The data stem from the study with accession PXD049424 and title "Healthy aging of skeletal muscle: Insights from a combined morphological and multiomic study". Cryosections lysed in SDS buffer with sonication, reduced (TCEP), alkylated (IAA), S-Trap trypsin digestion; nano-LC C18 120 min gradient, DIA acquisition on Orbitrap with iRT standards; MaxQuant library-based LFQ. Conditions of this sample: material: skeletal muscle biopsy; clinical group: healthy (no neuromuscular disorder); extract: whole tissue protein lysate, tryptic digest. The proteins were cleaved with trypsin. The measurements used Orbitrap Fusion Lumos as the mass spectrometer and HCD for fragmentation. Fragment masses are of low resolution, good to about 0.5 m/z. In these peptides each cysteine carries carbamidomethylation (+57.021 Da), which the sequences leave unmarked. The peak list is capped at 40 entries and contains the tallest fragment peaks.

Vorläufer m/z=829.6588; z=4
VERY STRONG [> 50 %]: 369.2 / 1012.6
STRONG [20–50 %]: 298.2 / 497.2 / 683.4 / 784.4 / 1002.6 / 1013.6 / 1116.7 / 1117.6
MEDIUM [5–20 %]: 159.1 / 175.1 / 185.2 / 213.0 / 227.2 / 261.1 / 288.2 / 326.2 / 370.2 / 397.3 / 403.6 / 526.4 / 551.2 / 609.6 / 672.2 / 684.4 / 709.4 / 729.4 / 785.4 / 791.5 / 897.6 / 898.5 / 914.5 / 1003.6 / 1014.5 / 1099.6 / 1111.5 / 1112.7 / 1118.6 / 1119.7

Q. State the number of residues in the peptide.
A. Residue count: 30.

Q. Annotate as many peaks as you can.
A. 175.1 y1+ +R, 369.2 y3+ +PP, 497.2 y4+ +Q, 683.4 y5+ +W, 784.4 y6+ +T, 897.6 y7+ +L, 1012.6 y8+ +D, 1111.5 y9+ +V, 213.0 b2+ +DP, 326.2 b3+ +I, 397.3 b4+ +A, 709.4 b7+ +KPS, 1002.6 b10+ +PPV, 1116.7 b11+ +N, 672.2 b13++ +PE, 1099.6 b11-NH3+, 298.2 a3+, 185.2 y3++ or a2+, 159.1 imm. W, 370.2 y3+ iso1, 684.4 y5+ iso1, 785.4 y6+ iso1, 898.5 y7+ iso1, 1003.6 b10+ iso1, 1117.6 b11+ iso1

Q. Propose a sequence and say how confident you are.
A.
- DPIAKPSPPVNPEAIDTTCNSVDLTWQPPR, fairly confident